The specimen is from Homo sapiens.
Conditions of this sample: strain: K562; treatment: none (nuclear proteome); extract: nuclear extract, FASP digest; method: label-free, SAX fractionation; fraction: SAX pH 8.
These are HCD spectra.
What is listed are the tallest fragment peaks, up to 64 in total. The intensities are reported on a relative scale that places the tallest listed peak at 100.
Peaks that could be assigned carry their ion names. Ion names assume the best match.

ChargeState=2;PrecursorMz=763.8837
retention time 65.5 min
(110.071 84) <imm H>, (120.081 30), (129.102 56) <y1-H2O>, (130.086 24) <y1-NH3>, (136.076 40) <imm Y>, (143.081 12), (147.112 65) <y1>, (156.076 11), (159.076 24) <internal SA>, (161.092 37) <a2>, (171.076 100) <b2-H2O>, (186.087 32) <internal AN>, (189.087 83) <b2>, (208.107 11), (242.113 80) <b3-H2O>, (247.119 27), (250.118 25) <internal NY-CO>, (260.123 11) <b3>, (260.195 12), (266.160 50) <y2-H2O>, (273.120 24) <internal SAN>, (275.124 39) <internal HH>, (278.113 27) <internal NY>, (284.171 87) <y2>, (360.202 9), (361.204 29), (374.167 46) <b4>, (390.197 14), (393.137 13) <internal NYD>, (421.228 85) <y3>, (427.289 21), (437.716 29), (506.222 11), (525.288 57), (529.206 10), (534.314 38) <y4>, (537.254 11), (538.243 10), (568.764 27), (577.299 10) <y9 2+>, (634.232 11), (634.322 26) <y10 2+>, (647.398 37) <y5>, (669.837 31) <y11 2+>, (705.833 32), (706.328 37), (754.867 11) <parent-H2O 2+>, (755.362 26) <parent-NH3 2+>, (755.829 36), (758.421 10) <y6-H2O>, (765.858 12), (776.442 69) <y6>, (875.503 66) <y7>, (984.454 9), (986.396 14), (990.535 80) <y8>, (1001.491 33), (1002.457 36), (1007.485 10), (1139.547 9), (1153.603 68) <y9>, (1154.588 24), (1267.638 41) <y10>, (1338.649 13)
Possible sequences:
- TSANYDVELLHHK: high
Modifications: none
Theoretical neutral mass: 1525.7525 Da
Cleavages seen: 11 of 12
Source protein: Integrator complex subunit 13 (INTS13, Q9NVM9)
Precursor neutral mass: 1525.753 Da